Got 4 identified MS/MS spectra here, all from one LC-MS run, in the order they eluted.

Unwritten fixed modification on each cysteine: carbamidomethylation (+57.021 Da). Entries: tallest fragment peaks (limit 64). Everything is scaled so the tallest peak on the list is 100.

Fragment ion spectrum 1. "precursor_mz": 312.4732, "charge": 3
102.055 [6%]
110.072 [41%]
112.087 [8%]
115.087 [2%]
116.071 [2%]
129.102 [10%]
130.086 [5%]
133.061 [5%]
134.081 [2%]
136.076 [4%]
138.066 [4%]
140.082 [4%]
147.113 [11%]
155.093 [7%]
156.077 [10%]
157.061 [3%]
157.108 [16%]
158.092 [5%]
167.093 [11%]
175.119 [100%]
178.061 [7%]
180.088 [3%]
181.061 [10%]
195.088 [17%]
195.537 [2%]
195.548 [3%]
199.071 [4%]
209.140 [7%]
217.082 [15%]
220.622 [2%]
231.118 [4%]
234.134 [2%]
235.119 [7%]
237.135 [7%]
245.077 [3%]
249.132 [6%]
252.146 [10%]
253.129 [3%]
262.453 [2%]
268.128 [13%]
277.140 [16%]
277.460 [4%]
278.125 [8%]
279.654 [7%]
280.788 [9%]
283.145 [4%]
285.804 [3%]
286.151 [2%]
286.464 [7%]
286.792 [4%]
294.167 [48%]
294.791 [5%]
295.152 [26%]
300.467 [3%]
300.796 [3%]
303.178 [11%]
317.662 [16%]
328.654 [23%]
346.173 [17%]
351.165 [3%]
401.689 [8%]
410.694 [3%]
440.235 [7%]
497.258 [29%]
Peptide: DQ(deam)GHGHQR
Conf.: 0.99
Other contenders: none in contention
Explained intensity: 44%
Neutral mass: 934.398 Da
Peak annotations: imm H at 110.072, imm R-NH3 at 112.087, y1-H2O at 157.108, y1-NH3 at 158.092, y1 at 175.119, a2 at 217.082, y3++ at 220.622, y6+++ at 231.118, b2 at 245.077, y4++ at 249.132, y2-NH3 at 286.151, y2 at 303.178, y5++ at 317.662, y6++ at 346.173, y7++ at 410.694, y3 at 440.235, y4 at 497.258

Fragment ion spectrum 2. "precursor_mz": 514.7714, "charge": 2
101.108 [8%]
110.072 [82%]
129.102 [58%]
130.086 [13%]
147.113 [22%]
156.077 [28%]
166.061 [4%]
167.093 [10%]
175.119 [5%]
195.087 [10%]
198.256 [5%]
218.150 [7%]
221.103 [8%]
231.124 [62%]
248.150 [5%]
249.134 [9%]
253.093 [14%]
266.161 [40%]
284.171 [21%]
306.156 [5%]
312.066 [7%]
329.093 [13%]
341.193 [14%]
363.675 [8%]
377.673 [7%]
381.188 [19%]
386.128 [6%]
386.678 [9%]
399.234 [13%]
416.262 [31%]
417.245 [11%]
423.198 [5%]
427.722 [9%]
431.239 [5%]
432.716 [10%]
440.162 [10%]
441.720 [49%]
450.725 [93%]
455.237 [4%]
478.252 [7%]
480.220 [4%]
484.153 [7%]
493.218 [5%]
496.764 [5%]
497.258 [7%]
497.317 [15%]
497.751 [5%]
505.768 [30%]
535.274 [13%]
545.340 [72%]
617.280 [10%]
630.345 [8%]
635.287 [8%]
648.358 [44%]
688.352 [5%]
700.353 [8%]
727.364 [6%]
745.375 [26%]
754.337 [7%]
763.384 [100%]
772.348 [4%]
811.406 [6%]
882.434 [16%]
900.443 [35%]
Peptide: KHN(deam)LGHGHK
Conf.: 0.99
Other contenders: none in contention
Explained intensity: 64%
Neutral mass: 1027.528 Da
Peak annotations: a1 at 101.108, imm H at 110.072, y1-H2O at 129.102, y1-NH3 at 130.086, y1 at 147.113, int. GH-CO at 167.093, int. GH at 195.087, b2-H2O at 248.150, b2-NH3 at 249.134, int. HN(deam) at 253.093, b2 at 266.161, y2 at 284.171, y3 at 341.193, b3 at 381.188, int. HN(deam)LG at 423.198, b8-H2O++ at 432.716, b8++ at 441.720, y8++ at 450.725, y4 at 478.252, precursor-H2O++ at 505.768, y5 at 535.274, y6 at 648.358, b6 at 688.352, b7-H2O at 727.364, b7 at 745.375, y7 at 763.384, b8 at 882.434, y8 at 900.443

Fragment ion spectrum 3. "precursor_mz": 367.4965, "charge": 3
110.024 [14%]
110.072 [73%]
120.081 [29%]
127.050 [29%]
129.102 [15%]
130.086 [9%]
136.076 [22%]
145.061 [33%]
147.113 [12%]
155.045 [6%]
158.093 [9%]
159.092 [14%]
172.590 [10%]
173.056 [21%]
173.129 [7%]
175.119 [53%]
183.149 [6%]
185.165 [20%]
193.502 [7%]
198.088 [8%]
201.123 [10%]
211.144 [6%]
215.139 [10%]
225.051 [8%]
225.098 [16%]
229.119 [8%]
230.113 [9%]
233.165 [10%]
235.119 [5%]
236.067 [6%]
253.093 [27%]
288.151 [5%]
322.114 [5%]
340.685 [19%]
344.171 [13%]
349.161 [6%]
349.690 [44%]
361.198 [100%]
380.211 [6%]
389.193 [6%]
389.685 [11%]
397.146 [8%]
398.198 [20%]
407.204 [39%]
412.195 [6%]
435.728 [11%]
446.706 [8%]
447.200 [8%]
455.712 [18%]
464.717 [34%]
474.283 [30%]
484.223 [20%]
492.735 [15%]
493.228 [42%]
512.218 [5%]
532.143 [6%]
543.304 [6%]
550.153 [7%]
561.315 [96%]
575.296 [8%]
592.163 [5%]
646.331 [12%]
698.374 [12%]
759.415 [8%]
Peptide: DGN(deam)DHSLWR
Conf.: 0.99
Other contenders: none in contention
Explained intensity: 67%
Neutral mass: 1099.468 Da
Peak annotations: imm H at 110.072, a2 at 145.061, b2-H2O at 155.045, y1-NH3 at 158.093, imm W at 159.092, y2-NH3++ at 172.590, b2 at 173.056, int. SL-CO at 173.129, y1 at 175.119, int. SL at 201.123, int. HS at 225.098, int. DH at 253.093, y5-H2O++ at 340.685, y2-NH3 at 344.171, y5++ at 349.690, y2 at 361.198, y6-H2O++ at 398.198, y6++ at 407.204, y7-H2O++ at 455.712, y7++ at 464.717, y3 at 474.283, y8-H2O++ at 484.223, y8++ at 493.228, y4-H2O at 543.304, y4 at 561.315, y5 at 698.374

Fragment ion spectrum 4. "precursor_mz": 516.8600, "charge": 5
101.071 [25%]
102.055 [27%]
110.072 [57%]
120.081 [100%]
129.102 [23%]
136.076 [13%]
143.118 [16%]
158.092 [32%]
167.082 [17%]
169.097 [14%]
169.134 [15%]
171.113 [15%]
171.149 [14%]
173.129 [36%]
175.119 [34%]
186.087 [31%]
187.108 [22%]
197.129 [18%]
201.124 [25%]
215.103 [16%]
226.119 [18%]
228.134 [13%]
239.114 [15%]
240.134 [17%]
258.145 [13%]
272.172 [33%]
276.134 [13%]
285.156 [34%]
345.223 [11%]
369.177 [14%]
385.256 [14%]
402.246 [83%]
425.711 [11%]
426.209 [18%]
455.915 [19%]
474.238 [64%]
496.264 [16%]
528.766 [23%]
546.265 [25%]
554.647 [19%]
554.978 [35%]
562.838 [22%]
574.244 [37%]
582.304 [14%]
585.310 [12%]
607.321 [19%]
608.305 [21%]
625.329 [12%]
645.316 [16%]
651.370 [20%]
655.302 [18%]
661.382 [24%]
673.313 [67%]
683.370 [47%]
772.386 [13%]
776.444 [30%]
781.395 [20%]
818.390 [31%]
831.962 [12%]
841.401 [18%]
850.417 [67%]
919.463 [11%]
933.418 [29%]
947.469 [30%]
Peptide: QKPDGVFQEDAPVIHQEM(ox)IGGLR
Conf.: 0.90
Other contenders: none in contention
Explained intensity: 38%
Neutral mass: 2579.264 Da
Peak annotations: a1 at 101.071, imm E at 102.055, imm H at 110.072, b2-H2O++ at 120.081, y1-NH3 at 158.092, b3-NH3++ at 169.097, y1 at 175.119, b4-H2O++ at 226.119, int. IGG at 228.134, b2-NH3 at 240.134, y3 at 345.223, int. PDGV at 369.177, y4 at 402.246, y12+++ at 455.915, y9++ at 528.766, y10++ at 585.310, b6-H2O at 607.321, b6-NH3 at 608.305, b6 at 625.329, y12-CH4SO++ at 651.370, y12++ at 683.370, y8 at 919.463

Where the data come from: This one is from Homo sapiens. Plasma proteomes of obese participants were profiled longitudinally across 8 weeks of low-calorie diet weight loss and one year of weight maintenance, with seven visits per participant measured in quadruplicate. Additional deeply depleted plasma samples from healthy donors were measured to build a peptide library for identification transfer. Recorded for this sample: material: blood plasma. Protease used: trypsin. Peptide fragmentation: HCD.